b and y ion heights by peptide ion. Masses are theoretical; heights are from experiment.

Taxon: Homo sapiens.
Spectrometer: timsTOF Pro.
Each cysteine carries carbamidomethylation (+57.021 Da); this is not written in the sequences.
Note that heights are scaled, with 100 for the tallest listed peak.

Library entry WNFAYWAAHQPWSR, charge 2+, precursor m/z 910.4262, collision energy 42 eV
> 262.151 48 y2
> 301.130 41 b2
> 448.198 36 b3
> 519.235 39 b4
> 545.283 66 y4
> 673.342 79 y5
> 682.298 46 b5
> 810.401 38 y6
> 868.378 45 b6
> 881.438 100 y7
> 939.415 30 b7
> 952.475 83 y8
> 1010.452 36 b8
> 1138.554 26 y9
> 1147.511 94 b9
> 1275.569 25 b10
> 1301.617 37 y10
> 1372.622 32 b11
> 1372.655 17 y11

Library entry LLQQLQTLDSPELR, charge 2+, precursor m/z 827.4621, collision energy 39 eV
> 355.234 73 b3
> 483.293 79 b4
> 514.298 30 y4
> 596.377 68 b5
> 601.330 61 y5
> 716.357 64 y6
> 724.435 100 b6
> 825.483 56 b7
> 829.441 60 y7
> 930.489 61 y8
> 938.567 64 b8
> 1058.548 59 y9
> 1140.626 50 b10
> 1171.632 86 y10
> 1299.690 26 y11
> 1427.749 8 y12

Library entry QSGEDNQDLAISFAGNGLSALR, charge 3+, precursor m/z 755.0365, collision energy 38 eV
> 273.119 33 b3
> 288.203 26 y2
> 359.240 22 y3
> 402.162 23 b4
> 446.272 43 y4
> 503.277 25 y10(2+)
> 517.189 16 b5
> 559.356 26 y5
> 603.336 30 y12(2+)
> 616.378 44 y6
> 631.232 9 b6
> 695.396 22 y14(2+)
> 730.421 38 y7
> 759.290 24 b7
> 787.442 100 y8
> 858.479 55 y9
> 874.317 41 b8
> 987.401 24 b9
> 1005.548 24 y10
> 1058.438 39 b10
> 1092.580 40 y11
> 1171.523 12 b11
> 1205.664 18 y12
> 1276.701 19 y13
> 1389.785 17 y14

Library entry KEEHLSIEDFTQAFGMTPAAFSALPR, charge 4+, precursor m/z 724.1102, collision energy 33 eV
> 272.166 63 y5(2+)
> 272.172 39 y2
> 387.187 30 b3
> 456.293 49 y4
> 465.264 69 y9(2+)
> 524.246 45 b4
> 541.262 100 b9(2+)
> 543.325 32 y5
> 690.393 24 y6
> 724.362 10 b6
> 729.349 64 b12(2+)
> 761.430 53 y7
> 764.868 82 b13(2+)
> 832.468 38 y8
> 866.912 82 b15(2+)
> 929.520 39 y9
> 982.957 27 b17(2+)
> 1030.568 21 y10
> 1067.001 69 b19(2+)
> 1081.516 37 b9
> 1218.630 21 y12
> 1228.584 15 b10
> 1255.089 38 b23(2+)

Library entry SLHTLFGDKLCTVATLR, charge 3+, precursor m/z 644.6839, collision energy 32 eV
> 338.182 26 b3
> 439.230 39 b4
> 460.288 44 y4
> 531.310 88 y9(2+)
> 552.314 40 b5
> 559.356 41 y5
> 617.335 56 y11(2+)
> 636.824 9 b11(2+)
> 660.404 73 y6
> 690.869 92 y12(2+)
> 699.382 23 b6
> 747.411 100 y13(2+)
> 756.404 30 b7
> 797.935 48 y14(2+)
> 820.435 44 y7
> 866.464 47 y15(2+)
> 871.431 62 b8
> 933.519 81 y8
> 1061.614 28 y9
> 1233.662 40 y11

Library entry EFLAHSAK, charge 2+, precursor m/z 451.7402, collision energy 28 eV
> 277.118 68 b2
> 305.182 65 y3
> 442.241 72 y4
> 513.278 97 y5
> 626.362 100 y6
> 773.430 60 y7

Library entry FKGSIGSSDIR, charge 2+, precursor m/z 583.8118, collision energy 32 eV
> 577.294 6 y5
> 747.400 58 y7
> 834.432 53 y8
> 879.421 31 b9
> 891.453 100 y9
> 1019.548 53 y10

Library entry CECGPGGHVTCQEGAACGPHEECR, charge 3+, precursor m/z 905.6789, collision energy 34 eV
> 464.192 64 y3
> 558.221 80 y9(2+)
> 884.368 100 y7
> 954.356 21 b9
> 1044.399 88 y8
> 1055.403 78 b10
> 1115.436 44 y9
> 1215.434 9 b11

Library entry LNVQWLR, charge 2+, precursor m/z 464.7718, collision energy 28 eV
> 228.134 43 b2
> 288.203 28 y2
> 327.203 5 b3
> 474.282 38 y3
> 602.341 47 y4
> 701.409 100 y5
> 815.452 68 y6

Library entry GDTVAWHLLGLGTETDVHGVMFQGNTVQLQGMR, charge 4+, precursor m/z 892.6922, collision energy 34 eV
> 363.181 40 y3
> 444.209 52 b5
> 491.239 38 y4
> 604.324 55 y5
> 732.382 47 y6
> 755.369 45 y13(2+)
> 831.451 30 y7
> 932.498 17 y8
> 951.477 59 y17(2+)
> 993.515 40 b9
> 1030.016 100 b20(2+)
> 1050.537 11 b10
> 1103.563 45 y10
> 1124.036 27 y20(2+)
> 1169.070 77 b22(2+)
> 1203.070 39 y22(2+)
> 1259.613 90 y23(2+)

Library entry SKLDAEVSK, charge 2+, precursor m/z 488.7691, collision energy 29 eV
> 216.134 22 b2
> 234.145 7 y2
> 329.218 20 b3
> 333.213 27 y3
> 444.245 15 b4
> 462.256 16 y4
> 515.282 19 b5
> 533.293 10 y5
> 644.325 18 b6
> 648.320 31 y6
> 743.393 15 b7
> 761.404 100 y7
> 830.425 9 b8
> 889.499 15 y8

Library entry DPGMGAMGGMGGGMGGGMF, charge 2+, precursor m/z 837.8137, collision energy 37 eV
> 270.108 72 b3
> 411.170 100 y4
> 468.191 48 y5
> 529.208 58 b6
> 656.253 49 y7
> 660.248 79 b7
> 717.269 76 b8
> 770.296 87 y9
> 905.331 67 b10
> 958.358 21 y11
> 962.353 25 b11
> 1015.379 64 y12
> 1019.374 18 b12
> 1076.396 96 b13
> 1207.436 58 b14
> 1264.458 35 b15
> 1378.501 50 b17